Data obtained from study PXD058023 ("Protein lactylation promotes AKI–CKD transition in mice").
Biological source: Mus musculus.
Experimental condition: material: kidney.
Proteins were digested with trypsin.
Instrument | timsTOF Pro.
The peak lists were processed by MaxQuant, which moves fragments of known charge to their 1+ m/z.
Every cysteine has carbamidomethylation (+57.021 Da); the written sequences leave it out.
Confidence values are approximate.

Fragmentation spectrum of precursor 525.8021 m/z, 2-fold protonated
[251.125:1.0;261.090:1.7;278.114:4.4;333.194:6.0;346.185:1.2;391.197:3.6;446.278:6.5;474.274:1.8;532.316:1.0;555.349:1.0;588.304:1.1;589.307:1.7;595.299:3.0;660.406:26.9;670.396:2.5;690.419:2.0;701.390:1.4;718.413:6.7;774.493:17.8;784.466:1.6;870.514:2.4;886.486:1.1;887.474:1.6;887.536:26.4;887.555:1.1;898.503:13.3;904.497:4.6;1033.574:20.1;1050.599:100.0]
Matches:
- YNIK(hib)LWK | 85%
Modified residues: hydroxyisobutyrylation on K4 | Matched intensity: 75% | Bond coverage: 6 of 6 | Observed mass: 1049.590 Da | Residues the ladder does not order: none
Interpreted peaks:
261.090 → b2-NH3
278.114 → b2
333.194 → y2
391.197 → b3
446.278 → y3
555.349 → internal-NIK(hib)L
588.304 → b4-NH3
660.406 → y4
690.419 → a5
701.390 → b5-NH3
718.413 → b5
870.514 → y6-NH3
886.486 → b6-H2O
887.474 → b6-NH3
887.536 → y6
904.497 → b6
1050.599 → precursor